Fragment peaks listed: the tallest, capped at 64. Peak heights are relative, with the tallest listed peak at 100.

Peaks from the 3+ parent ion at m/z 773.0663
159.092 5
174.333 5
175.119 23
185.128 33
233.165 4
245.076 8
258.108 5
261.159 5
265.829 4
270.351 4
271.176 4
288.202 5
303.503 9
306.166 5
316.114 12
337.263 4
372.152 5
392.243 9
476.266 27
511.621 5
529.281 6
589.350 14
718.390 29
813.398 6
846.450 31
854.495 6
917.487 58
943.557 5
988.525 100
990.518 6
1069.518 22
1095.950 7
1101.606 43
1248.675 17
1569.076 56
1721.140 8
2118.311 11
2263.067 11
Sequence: ALVDEAVDANAFIAAQEIGMLR
Assignment confidence: 99%
Molecular formula: C101H165N27O33S
Error: -0.6 ppm
Intensity explained: 73%
Cleavages seen: 12 of 21
Order taken from the database: A1-L2, V3-D8, A9-A11, G19-M20
Fragment ions: 175.12: y1; 288.20: y2; 476.27: y4; 589.35: y5; 718.39: y6; 846.45: y7; 917.49: y8; 988.53: y9; 1101.61: y10; 1248.68: y11; 185.13: b2; 813.40: b8; 1069.52: b11; 271.18: y2-NH3; 233.17: int. FI-CO; 245.08: int. DE; 258.11: int. QE; 261.16: int. FI; 316.11: int. DEA; 372.15: int. DANA

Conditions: Organism of origin: Schistosoma mansoni. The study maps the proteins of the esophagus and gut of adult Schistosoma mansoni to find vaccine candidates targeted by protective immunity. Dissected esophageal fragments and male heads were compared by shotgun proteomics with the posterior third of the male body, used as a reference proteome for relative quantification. Experimental condition: material: esophageal fragment; time: adult, 45 days after mouse infection. The digesting enzyme was trypsin.